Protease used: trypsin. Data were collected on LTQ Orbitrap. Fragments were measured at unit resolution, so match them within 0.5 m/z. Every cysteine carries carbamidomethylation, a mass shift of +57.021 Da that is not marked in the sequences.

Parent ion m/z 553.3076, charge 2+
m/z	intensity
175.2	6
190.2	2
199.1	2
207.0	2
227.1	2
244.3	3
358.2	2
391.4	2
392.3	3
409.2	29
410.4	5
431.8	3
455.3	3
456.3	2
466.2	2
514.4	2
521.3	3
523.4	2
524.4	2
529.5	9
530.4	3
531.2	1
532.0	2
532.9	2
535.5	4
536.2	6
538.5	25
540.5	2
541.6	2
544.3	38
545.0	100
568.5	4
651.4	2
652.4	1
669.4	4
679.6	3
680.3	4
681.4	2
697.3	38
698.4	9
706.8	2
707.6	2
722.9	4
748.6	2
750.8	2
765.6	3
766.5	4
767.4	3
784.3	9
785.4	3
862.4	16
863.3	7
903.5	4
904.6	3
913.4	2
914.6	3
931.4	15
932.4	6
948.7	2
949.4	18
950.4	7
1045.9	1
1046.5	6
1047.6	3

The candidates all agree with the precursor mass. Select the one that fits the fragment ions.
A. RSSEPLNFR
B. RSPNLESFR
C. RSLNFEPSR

Candidate B.

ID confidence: 99%
Peaks accounted for:
175.2,y1 +R
409.2,y3 +SF
651.4,y5 +LE
862.4,y7 +PN
431.8,y7^2
949.4,y8 +S
455.3,b4
697.3,b6 +LE
784.3,b7 +S
931.4,b8 +F
521.3,y4-NH3
227.1,b2-NH3
680.3,b6-NH3
766.5,b7-H2O
913.4,b8-H2O
544.3,parent-H2O^2
410.4,y3 M+1
681.4,b6-NH3 M+1
698.4,b6 M+1
785.4,b7 M+1
863.3,y7 M+1
950.4,y8 M+1